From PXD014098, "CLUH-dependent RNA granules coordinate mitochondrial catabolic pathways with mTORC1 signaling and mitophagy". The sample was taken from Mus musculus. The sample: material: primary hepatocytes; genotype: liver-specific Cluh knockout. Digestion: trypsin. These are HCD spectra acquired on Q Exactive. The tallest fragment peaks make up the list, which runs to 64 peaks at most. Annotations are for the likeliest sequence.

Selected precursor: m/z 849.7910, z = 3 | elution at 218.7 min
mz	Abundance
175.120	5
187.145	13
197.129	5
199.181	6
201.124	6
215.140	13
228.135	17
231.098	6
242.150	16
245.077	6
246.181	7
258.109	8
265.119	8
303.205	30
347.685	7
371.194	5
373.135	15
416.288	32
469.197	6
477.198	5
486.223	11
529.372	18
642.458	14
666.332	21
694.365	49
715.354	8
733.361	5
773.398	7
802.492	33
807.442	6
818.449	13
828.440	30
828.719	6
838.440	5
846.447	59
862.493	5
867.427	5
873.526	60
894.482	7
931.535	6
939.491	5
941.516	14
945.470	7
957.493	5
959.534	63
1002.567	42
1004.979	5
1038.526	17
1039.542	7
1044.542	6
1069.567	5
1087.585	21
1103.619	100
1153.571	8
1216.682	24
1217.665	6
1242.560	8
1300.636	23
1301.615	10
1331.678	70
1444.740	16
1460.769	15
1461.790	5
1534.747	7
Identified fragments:
y(2) +VK	246.18
y(3) +G	303.21
y(4) +L	416.29
y(5) +I	529.37
y(6) +L	642.46
y(7) +C[Carbamidomethyl]	802.49
y(8) +A	873.53
y(9) +E	1002.57
y(10) +T	1103.62
y(11) +I	1216.68
y(13) +ED	1460.77
b(7)	733.36
b(8) +I	846.45
b(9) +L	959.53
b(10) +Q	1087.59
b(12) +ED	1331.68
b(12)^2	666.33
b(13) +I	1444.74
b(14)^2 +T	773.40
b(7)-H2O	715.35
b(8)-H2O	828.44
b(9)-H2O	941.52
b(10)-H2O	1069.57
a(2)	265.12
a(8)	818.45
a(9)	931.54
int. IT-CO	187.15
int. IT-H2O	197.13
int. IT	215.14
int. GGI	228.14
int. TE	231.10
int. LQ	242.15
int. ED	245.08
int. QE	258.11
int. LQE	371.19
int. QED	373.14
int. LQED	486.22
Sequences that fit:
1. EYVRAGGILQEDITEAC[Carbamidomethyl]LILGVK | 99%
Molecular formula: C112H187N29O36S; Calculated mass: 2546.3414 Da; Matched intensity: 78%; Protein match: Alpha-aminoadipic semialdehyde synthase, mitochondrial (Aass, Q99K67); Measured neutral mass: 2546.351 Da